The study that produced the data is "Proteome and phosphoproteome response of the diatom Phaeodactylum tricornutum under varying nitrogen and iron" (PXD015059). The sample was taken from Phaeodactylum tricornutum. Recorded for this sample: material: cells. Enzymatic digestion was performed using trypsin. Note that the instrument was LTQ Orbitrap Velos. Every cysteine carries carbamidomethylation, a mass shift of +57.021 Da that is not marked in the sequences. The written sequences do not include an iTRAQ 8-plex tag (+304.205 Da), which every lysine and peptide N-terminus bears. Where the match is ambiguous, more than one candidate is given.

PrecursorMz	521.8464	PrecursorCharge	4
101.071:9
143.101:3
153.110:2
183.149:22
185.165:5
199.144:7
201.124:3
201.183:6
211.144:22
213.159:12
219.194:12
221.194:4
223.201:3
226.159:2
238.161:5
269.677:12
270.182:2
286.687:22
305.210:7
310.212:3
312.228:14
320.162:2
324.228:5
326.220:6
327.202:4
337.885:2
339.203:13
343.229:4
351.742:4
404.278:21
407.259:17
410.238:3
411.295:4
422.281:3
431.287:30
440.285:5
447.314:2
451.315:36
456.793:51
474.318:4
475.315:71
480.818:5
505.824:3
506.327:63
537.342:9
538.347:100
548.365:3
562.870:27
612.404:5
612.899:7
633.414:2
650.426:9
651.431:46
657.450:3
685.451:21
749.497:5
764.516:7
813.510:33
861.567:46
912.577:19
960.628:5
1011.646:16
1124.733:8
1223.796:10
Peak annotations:
  101.071 imm Q
  183.149 internal-PL-CO
  185.165 internal-VI-CO
  199.144 internal-VV
  201.124 internal-IS
  211.144 internal-PL
  213.159 internal-VI
  226.159 y1++
  269.677 y2++
  305.210 intact tag
  310.212 internal-IVP
  312.228 internal-VVI
  324.228 internal-PII
  326.220 y3++
  327.202 internal-QVV
  339.203 internal-PLQ
  404.278 b1
  410.238 internal-APLQ
  411.295 internal-VVIV
  422.281 y5-H2O++
  431.287 y5++
  440.285 internal-LQVV
  451.315 y1
  475.315 b2
  480.818 y6++
  538.347 y2
  633.414 y3-H2O
  651.431 y3
  685.451 b4
  764.516 y4
  813.510 b5
  861.567 y5
  912.577 b6
  960.628 y6
  1011.646 b7
  1124.733 b8
  1223.796 b9
Peptide call: VAPLQVVIVPIISK
How sure: 99%
Runners-up: none in contention
Monoisotopic mass: 2083.3594 Da
Intensity explained: 69%
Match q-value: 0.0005
Protein match: proline--tRNA ligase (PTTT1_LOCUS33658, A0A8J9SD22)
Location: 261-274
Protein's organism: Phaeodactylum tricornutum
Precursor neutral mass: 2083.356 Da
Order not fixed by the main ion series: P3-L4